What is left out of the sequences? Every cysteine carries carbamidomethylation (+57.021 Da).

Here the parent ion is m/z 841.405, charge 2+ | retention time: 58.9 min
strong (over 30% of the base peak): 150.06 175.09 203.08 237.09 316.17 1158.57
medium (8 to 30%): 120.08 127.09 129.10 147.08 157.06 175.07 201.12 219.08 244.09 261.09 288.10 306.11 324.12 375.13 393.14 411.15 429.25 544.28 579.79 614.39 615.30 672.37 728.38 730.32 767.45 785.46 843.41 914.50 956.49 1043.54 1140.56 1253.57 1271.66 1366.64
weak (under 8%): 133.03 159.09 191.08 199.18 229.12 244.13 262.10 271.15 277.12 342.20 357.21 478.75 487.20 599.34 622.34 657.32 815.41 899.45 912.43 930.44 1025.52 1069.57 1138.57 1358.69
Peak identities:
150.06	y1 +M
237.09	y2 +S
324.12	y3 +S
411.15	y4 +S
1366.64	y12
203.08	b2 +AM
316.17	b3 +I
429.25	b4 +I
544.28	b5 +D
672.37	b6 +K
785.46	b7 +L
914.50	b8 +E
1043.54	b9 +E
1158.57	b10 +D
579.79	b10++
1271.66	b11 +I
1358.69	b12 +S
219.08	y2-H2O
306.11	y3-H2O
393.14	y4-H2O
767.45	b7-H2O
1140.56	b10-H2O
175.09	a2
147.08	int SS-CO
157.06	int SS-H2O
175.07	int SS
201.12	int IS
229.12	int ID
244.09	int SSS-H2O
244.13	int DK
262.10	int SSS
342.20	int IID
357.21	int IDK
487.20	int LEED
Possible peptides:
* AMIIDKLEEDISSSM (99%)
Modifications: none
Elemental formula: C70H120N16O27S2
Share of listed intensity explained: 72%
From protein: Poly(rC)-binding protein 2 (PCBP2, Q15366)
Position in protein: 73-87
Protein's organism: Homo sapiens
Termini: one end was not made by the enzyme
Order not shown by the fragments: A1-M2

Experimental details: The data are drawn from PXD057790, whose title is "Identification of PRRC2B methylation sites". The biological source of the sample is Homo sapiens. Sample details: strain: HEK 293T; extract: chymotrypsin digest. Digest: chymotrypsin. Run on Q Exactive, fragmented with HCD.